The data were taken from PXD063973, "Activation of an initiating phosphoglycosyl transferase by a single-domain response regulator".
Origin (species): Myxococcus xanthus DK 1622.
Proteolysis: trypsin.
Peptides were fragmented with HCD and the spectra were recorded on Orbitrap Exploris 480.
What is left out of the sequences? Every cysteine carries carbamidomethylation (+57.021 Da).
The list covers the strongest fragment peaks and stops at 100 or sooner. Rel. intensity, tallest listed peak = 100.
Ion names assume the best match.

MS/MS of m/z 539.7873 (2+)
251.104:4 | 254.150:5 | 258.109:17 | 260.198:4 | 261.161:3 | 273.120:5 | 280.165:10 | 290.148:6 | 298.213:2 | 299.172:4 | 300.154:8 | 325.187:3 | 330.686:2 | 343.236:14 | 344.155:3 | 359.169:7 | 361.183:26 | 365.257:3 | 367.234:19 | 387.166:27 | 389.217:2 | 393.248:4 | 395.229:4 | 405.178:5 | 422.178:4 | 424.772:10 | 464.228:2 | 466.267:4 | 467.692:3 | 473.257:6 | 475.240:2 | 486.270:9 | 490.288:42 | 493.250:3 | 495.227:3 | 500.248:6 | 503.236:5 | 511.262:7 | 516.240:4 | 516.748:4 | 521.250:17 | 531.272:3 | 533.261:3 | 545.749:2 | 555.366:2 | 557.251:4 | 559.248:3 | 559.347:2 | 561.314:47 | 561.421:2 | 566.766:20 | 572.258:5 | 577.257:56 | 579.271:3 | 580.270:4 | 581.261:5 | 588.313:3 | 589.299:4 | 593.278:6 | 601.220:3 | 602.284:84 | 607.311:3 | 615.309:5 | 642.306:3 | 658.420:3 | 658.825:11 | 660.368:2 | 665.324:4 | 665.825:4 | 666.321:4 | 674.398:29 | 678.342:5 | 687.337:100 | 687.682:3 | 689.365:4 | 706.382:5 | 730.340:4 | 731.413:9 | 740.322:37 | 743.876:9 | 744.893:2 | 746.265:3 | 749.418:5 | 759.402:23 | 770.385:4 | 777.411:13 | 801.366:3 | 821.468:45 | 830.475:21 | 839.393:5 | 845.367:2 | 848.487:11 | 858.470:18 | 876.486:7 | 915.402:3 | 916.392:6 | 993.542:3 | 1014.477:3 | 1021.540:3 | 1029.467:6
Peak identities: 561.31 y5, 674.40 y6, 821.47 y7, 258.11 b2, 405.18 b3, 589.30 b5, 473.26 y4-NH3, 387.17 b3-H2O, 500.25 b4-H2O, 531.27 parent-NH3²⁺
Peptide candidates: {"EQFLAPFAR": 0.95}
Mods: none; Chemical formula: C51H75N13O13; Monoisotopic mass: 1077.5607 Da; Precursor error: -0.6 ppm; Explained intensity: 19%; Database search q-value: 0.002; Organism: Myxococcus xanthus; Residues the ladder does not order: E1-Q2, P6-R9